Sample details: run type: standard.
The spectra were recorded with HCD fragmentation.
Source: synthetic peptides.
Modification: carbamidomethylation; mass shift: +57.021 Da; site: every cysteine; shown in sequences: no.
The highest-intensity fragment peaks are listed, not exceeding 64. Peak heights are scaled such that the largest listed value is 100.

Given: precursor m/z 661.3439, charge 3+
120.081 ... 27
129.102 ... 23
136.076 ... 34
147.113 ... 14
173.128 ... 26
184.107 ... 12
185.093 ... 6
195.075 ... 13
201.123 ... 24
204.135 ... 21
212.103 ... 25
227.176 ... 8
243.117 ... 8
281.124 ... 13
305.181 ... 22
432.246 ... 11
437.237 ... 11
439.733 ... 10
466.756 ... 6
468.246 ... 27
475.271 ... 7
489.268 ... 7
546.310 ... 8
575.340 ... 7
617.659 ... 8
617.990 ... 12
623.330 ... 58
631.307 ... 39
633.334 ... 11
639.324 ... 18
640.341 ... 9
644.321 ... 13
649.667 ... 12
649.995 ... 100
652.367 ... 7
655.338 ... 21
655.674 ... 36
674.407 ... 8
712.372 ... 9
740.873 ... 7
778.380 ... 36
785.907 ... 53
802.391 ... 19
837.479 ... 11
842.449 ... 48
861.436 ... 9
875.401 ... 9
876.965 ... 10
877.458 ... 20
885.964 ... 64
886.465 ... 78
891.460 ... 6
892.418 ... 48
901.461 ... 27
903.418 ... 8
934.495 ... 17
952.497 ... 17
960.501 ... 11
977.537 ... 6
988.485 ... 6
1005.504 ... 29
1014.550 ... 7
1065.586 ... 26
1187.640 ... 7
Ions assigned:
- y1, 147.11
- y2, 204.14
- y3, 305.18
- y4, 468.25
- y5, 631.31
- y6, 778.38
- y7, 892.42
- y8, 1005.50
- y11^2+, 712.37
- y12^2+, 785.91
- y13^2+, 842.45
- y14^2+, 885.96
- y15^2+, 934.50
- y15^3+, 623.33
- b2, 212.10
- b7^2+, 439.73
- b8^2+, 489.27
- y1-H2O, 129.10
- y7-NH3, 875.40
- y8-NH3, 988.49
- y14-H2O^2+, 876.97
- y14-NH3^2+, 877.46
- b2-NH3, 195.08
- b3-H2O, 281.12
- b7-NH3, 861.44
- b8-NH3, 960.50
- b10-NH3, 1187.64
- a2, 184.11
- parent-H2O^3+, 655.34
- parent-NH3^3+, 655.67
- internal-SL-CO, 173.13
- internal-PS, 185.09
- internal-SL, 201.12
- Imm-F, 120.08
- Imm-Y, 136.08
- y14^2+ isotope, 886.47
What it could be:
  NPSLFRYVLNFYYTGK (firm, 99%)
Mods: none; Chemical formula: C96H136N22O24; Calculated monoisotopic mass: 1981.0098 Da; Intensity explained: 70%; Backbone bonds with an ion: 14 of 15; Measured neutral mass: 1981.010 Da